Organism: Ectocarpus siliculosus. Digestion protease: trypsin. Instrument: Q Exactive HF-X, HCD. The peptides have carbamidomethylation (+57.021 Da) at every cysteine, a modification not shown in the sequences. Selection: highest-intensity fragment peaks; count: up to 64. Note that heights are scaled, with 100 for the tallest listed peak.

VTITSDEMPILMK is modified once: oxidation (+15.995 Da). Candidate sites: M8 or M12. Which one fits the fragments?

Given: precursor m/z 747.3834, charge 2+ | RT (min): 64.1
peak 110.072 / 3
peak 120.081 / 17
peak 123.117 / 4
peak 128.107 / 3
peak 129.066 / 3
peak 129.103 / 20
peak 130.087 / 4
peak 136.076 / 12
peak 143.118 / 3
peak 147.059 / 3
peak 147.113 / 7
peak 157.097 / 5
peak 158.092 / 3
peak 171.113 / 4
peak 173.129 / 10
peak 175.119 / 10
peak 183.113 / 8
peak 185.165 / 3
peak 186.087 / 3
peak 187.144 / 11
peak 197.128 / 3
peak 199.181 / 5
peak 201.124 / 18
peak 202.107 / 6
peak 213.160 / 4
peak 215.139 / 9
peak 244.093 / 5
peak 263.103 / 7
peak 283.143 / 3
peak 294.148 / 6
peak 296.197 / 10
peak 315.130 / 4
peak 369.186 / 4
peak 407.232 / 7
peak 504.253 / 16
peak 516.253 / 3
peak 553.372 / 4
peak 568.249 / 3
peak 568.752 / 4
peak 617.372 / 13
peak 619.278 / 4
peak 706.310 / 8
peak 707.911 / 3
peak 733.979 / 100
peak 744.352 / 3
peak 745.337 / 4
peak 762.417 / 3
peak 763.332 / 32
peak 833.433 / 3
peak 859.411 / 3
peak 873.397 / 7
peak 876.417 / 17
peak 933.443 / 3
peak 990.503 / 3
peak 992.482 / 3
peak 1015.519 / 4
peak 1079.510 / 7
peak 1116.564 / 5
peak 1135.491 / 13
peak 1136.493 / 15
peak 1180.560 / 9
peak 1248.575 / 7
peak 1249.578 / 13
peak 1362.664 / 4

Putting the modification on M12 matches y2 at 294.148, y3 at 407.232 and y5 at 617.372; putting it on M8 does not. The modification lies on M12, hence VTITSDEMPILM[Oxidation]K.

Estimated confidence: 99%
Assigned peaks:
m/z 129.103: y1-H2O
m/z 130.087: y1-NH3
m/z 147.113: y1
m/z 173.129: a2
m/z 183.113: b2-H2O
m/z 201.124: b2
m/z 294.148: y2
m/z 296.197: b3-H2O
m/z 407.232: y3
m/z 553.372: y5-CH4SO
m/z 617.372: y5
m/z 992.482: y8
m/z 1015.519: y9-CH4SO
m/z 1079.510: y9
m/z 1116.564: y10-CH4SO
m/z 1180.560: y10
Likely interfering peptide: KGVQDSEEFDLIIGSDGANSR, 3+, precursor 746.36. Ions: y1 175.119, y5 504.253, y6 619.278, y7 706.310, b7 744.352, y8 763.332, b8 873.397, y9 876.417, b10 1135.491, b11 1248.575